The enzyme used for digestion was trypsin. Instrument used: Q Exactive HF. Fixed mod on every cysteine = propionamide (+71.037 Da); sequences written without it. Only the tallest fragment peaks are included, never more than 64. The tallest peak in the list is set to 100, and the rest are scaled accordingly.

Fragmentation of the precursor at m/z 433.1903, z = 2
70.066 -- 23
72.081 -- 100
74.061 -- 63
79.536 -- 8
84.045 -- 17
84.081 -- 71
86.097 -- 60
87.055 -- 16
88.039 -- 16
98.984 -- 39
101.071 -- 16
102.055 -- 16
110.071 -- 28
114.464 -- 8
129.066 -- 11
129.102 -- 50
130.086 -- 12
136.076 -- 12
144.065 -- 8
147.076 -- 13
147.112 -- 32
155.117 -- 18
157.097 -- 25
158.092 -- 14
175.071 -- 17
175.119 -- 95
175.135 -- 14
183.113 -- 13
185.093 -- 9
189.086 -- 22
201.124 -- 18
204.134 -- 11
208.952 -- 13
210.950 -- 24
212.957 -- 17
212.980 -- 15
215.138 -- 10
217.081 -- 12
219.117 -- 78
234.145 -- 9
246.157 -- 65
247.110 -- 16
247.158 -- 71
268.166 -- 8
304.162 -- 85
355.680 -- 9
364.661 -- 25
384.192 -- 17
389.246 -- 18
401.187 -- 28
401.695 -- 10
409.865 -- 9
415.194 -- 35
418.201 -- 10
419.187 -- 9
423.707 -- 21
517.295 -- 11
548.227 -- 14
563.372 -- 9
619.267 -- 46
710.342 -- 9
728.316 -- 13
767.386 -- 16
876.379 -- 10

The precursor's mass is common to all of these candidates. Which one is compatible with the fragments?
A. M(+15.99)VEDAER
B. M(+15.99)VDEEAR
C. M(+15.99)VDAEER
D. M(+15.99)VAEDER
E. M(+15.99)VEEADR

D
Matched fragment ions of the b and y series: 4 for A, 4 for B, 4 for C, 6 for D and 3 for E.

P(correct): 99%
Ions assigned:
- 175.119: y1 +R
- 304.162: y2 +E
- 419.187: y3 +D
- 548.227: y4 +E
- 619.267: y5 +A
- 247.110: b2 +M(+15.99)V
- 158.092: y1-NH3
- 183.113: b2-CH4SO
- 219.117: a2
- 401.187: prec-CH4SO++
- 72.081: immonium V
- 84.045: immonium E-H2O
- 88.039: immonium D
- 102.055: immonium E